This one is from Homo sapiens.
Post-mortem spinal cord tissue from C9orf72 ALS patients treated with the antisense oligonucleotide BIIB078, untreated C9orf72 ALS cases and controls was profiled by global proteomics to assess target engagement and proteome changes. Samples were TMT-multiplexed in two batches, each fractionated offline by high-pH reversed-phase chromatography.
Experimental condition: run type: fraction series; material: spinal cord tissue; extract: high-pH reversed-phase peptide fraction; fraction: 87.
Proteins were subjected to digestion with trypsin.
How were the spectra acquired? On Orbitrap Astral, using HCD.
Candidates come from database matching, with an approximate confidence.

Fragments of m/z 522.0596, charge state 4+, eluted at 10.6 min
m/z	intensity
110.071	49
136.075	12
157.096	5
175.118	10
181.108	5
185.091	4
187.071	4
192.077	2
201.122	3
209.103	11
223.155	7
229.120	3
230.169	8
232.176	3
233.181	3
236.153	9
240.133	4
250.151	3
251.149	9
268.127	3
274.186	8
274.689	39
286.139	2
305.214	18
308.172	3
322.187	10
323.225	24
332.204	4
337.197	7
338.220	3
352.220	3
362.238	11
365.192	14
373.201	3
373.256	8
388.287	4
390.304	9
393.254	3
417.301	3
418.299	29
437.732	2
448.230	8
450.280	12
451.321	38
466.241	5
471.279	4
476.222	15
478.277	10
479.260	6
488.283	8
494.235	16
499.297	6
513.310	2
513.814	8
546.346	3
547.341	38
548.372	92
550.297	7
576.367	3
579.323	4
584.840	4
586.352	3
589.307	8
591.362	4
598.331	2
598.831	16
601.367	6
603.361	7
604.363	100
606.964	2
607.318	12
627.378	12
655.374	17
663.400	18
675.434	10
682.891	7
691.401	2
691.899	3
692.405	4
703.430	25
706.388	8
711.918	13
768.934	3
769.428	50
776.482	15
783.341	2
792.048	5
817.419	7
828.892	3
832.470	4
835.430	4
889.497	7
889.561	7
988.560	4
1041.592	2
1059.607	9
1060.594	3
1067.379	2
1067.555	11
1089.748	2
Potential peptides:
1) [+304.2071]-LEGVEGVAHIIDPK[+304.2071]: high
Elemental formula: C82[13C]14H159N19[15N]4O27 | Mass error: -1.6 ppm | Matched intensity: 69% | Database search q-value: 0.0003 | Protein match: Cytoplasmic dynein 1 heavy chain 1 (DYNC1H1, Q14204) | Taxon: Homo sapiens | Neutral mass: 2084.209 Da | Order not shown by the fragments: none
Assignments: 110.071: Imm-H, 157.096: int GV, 181.108: int AH-CO, 187.071: int EG, 201.122: int VE-CO, 209.103: int AH, 223.155: int HI-CO, 229.120: int VE, 251.149: int HI, 268.127: int EGV-H2O, 274.689: y2²⁺, 286.139: int EGV, 305.214: cleaved tag, 308.172: int VAH, 322.187: int AHI, 332.204: y3²⁺, 365.192: int GVAH, 390.304: a1, 418.299: b1, 451.321: y1, 479.260: int HIID, 513.814: y6²⁺, 547.341: b2, 548.372: y2, 576.367: a3, 586.352: b3-H2O, 598.831: b9²⁺, 604.363: b3, 627.378: y9²⁺, 655.374: b10²⁺, 663.400: y3, 675.434: a4, 682.891: y10-H2O²⁺, 691.899: y10²⁺, 692.405: y10²⁺ M+1, 703.430: b4, 711.918: b11²⁺, 769.428: b12²⁺, 776.482: y4, 832.470: b5, 889.497: b6, 889.561: y5, 988.560: b7, 1041.592: b8-H2O, 1059.607: b8